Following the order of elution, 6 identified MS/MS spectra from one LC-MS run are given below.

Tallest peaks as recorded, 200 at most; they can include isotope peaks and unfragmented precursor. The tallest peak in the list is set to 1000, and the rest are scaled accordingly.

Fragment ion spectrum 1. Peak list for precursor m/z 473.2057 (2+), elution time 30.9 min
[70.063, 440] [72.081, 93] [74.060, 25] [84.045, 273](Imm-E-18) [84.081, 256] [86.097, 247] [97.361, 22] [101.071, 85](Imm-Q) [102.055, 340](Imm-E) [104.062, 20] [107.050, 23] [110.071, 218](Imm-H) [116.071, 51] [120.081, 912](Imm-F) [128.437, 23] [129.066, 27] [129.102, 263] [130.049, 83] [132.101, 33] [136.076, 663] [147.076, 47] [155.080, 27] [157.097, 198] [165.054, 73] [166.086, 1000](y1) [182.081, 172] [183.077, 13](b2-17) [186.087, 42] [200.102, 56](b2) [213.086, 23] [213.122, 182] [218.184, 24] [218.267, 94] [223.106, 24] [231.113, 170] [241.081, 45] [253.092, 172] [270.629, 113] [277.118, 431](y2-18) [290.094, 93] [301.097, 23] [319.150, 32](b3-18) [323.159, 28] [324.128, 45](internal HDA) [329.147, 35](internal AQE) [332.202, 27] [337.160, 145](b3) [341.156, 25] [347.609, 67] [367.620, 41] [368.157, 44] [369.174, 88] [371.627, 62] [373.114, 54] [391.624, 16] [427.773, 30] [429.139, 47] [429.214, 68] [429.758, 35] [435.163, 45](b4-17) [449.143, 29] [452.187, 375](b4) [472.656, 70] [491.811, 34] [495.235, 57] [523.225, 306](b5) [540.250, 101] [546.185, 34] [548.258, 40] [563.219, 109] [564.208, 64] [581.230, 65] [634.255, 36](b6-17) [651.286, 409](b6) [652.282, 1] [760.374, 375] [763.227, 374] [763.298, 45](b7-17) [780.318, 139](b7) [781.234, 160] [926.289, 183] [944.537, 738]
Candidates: {"AQHDAQEF": "very strong"}

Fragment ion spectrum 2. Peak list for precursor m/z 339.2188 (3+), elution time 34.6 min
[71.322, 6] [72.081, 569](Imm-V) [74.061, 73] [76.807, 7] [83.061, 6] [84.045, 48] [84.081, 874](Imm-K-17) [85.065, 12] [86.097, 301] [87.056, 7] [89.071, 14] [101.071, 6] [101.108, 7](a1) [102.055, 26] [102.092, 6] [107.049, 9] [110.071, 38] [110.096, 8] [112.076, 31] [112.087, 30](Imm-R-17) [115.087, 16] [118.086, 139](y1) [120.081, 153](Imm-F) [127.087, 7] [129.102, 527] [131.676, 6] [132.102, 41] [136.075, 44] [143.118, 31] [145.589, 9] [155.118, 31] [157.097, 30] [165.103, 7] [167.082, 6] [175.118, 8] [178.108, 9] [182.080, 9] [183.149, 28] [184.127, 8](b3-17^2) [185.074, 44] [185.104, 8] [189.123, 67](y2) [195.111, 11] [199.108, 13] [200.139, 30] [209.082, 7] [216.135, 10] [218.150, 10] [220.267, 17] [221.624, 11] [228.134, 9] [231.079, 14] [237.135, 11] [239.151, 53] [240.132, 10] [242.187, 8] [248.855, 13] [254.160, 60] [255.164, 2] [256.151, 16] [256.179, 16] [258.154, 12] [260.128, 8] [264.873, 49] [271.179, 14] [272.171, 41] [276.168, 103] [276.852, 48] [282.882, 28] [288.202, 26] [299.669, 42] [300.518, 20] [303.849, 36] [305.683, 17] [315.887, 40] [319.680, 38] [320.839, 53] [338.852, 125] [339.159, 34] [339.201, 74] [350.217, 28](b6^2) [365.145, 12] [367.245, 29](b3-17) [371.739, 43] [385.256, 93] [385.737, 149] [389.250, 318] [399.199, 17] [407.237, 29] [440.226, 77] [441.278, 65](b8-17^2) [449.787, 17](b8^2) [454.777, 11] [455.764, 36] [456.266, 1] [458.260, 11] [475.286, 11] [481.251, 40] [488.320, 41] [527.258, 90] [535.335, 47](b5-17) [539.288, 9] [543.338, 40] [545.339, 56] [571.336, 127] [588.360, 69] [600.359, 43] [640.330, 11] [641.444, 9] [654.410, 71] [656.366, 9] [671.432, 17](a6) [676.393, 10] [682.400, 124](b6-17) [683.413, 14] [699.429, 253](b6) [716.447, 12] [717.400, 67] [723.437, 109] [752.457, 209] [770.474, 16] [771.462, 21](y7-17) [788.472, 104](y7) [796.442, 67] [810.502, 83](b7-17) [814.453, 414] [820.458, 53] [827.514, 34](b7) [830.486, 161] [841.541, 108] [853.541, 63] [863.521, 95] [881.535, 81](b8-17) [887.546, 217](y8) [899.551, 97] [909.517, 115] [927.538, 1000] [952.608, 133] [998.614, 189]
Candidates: {"KVRPAFKAV": "very strong"}

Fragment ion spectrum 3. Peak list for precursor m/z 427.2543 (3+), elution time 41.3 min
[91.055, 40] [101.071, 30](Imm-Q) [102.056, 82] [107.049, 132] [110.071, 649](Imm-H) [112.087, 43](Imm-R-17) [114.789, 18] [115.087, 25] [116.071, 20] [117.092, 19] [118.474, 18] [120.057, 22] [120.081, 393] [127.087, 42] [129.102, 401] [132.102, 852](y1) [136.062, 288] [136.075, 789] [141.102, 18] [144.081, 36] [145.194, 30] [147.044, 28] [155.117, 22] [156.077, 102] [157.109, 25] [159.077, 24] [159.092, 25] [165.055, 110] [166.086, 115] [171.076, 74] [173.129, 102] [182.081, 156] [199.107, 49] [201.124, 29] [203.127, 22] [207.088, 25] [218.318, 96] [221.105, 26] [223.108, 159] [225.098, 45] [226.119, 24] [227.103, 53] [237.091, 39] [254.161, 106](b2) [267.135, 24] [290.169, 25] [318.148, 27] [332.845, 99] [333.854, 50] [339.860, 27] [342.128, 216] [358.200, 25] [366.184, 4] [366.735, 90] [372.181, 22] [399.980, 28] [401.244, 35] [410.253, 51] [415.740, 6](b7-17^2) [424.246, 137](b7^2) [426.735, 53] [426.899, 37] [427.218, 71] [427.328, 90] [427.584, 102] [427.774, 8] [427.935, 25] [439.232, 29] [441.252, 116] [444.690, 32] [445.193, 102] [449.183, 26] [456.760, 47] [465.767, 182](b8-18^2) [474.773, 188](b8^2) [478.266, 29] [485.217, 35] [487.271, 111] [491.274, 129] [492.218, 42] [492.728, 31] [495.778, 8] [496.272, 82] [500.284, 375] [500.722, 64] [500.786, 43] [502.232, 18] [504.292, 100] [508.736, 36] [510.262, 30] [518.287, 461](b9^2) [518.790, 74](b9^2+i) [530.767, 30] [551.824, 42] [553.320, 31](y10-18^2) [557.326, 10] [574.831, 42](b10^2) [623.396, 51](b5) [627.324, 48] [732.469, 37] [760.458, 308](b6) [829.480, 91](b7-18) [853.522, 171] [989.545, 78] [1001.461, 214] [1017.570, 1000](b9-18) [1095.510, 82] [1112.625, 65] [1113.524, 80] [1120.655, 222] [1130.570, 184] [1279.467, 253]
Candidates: {"RPKLQHSTSIL": "very strong"}

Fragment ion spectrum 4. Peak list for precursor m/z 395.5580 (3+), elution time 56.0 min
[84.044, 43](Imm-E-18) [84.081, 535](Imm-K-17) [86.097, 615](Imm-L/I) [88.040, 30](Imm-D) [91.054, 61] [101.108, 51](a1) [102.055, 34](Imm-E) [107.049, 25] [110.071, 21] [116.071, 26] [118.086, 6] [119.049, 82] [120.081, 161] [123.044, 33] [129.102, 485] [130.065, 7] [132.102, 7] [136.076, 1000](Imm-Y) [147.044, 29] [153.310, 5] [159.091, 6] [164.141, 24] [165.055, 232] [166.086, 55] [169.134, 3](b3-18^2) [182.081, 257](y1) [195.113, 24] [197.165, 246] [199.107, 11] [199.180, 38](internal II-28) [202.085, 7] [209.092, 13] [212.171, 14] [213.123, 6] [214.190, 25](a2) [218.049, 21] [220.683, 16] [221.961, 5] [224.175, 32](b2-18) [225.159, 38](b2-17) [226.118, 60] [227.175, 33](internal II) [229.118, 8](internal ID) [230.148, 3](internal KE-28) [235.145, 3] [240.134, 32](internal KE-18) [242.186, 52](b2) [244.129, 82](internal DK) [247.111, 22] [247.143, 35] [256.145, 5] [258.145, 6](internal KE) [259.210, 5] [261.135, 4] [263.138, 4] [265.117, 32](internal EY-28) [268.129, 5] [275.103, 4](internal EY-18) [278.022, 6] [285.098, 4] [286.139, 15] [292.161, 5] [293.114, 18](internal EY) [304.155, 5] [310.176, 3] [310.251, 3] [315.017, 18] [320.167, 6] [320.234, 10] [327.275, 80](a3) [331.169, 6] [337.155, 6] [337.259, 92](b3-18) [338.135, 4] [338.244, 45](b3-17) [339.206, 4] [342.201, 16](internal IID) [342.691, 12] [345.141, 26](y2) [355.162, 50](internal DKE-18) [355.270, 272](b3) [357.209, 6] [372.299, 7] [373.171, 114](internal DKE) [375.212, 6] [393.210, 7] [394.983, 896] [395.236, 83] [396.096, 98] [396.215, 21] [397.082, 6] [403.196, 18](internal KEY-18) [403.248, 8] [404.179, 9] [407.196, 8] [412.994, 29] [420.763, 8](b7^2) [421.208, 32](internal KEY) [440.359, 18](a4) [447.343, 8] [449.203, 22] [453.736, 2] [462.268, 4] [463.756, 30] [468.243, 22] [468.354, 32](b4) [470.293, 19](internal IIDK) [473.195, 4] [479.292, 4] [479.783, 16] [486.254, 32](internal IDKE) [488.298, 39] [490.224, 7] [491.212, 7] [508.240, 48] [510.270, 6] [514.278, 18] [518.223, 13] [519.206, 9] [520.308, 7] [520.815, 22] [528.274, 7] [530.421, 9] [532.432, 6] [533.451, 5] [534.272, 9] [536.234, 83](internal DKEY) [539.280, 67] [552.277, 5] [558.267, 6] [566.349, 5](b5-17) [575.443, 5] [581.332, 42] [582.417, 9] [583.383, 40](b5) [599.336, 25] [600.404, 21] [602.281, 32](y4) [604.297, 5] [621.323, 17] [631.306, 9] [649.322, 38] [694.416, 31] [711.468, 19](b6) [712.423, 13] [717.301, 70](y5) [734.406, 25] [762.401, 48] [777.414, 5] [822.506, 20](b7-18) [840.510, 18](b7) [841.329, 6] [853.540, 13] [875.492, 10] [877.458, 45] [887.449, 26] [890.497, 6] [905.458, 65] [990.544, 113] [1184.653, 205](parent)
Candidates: {"KIIIDKEYY": "very strong"}

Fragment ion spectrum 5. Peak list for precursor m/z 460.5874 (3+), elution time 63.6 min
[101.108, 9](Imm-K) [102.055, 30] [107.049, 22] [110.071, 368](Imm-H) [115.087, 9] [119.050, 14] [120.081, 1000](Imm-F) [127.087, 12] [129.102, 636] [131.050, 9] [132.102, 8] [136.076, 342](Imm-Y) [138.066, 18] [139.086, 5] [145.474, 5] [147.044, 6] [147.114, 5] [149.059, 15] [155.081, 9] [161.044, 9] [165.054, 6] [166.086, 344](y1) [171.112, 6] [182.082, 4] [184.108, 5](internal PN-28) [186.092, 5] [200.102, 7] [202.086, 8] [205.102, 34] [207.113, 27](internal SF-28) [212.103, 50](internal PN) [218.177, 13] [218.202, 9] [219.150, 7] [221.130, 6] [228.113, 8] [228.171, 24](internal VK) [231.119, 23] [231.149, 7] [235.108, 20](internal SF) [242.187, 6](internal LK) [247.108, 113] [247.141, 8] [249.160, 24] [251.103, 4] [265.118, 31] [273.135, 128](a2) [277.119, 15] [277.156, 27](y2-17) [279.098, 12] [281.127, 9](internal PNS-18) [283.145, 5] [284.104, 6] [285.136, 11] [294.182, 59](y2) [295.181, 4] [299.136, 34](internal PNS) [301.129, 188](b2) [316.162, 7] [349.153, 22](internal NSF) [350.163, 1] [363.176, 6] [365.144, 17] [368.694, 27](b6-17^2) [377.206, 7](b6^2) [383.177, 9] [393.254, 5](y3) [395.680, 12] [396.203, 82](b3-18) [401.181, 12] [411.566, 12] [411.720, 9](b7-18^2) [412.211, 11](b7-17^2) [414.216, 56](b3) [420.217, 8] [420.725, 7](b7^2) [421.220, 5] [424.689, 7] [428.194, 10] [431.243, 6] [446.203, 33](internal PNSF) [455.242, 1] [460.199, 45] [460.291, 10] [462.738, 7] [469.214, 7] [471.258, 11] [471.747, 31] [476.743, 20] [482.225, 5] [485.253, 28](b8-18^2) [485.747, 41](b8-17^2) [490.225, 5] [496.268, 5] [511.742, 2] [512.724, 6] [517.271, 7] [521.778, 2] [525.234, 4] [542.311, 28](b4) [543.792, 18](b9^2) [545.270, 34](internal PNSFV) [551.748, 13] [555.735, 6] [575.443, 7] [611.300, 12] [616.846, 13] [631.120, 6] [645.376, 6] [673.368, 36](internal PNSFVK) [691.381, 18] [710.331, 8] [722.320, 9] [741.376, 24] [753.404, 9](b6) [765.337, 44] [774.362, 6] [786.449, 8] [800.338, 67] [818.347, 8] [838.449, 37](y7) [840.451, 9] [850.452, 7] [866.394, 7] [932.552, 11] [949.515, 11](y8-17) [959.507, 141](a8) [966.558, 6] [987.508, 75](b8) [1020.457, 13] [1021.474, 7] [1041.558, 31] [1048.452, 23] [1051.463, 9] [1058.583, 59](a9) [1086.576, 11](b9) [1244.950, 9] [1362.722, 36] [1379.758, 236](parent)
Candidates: {"HYLKPNSFVKF": "very strong"}

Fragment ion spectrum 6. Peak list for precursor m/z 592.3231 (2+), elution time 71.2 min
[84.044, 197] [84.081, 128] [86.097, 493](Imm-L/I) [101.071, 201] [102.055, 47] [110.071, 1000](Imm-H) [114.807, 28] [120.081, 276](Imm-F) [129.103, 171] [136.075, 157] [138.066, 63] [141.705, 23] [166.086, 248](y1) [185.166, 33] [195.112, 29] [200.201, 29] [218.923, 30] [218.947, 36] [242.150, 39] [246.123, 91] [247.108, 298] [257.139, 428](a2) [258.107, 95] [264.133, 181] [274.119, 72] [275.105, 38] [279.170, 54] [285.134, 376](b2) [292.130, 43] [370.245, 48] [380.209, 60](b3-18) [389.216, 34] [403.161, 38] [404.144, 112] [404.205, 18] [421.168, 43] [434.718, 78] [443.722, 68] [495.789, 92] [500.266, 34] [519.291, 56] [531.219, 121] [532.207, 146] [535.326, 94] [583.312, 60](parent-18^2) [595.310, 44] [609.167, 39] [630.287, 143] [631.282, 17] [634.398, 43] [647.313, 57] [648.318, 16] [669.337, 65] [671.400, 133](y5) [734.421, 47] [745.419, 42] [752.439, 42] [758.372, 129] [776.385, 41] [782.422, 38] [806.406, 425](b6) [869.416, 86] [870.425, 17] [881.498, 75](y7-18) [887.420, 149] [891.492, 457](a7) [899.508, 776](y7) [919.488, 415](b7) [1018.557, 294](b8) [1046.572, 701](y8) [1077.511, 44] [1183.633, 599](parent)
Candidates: {"HFLDRHLVF": "very strong"}

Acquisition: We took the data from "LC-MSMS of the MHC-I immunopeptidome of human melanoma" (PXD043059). Taxon: Homo sapiens. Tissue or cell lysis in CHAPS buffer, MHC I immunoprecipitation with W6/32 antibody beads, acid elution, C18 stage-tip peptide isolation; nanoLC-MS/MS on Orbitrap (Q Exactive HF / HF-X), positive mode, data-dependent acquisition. Recorded for this sample: extract: MHC class I immunoprecipitated peptides. Was there a digestion step? No, the peptides were measured without protease treatment.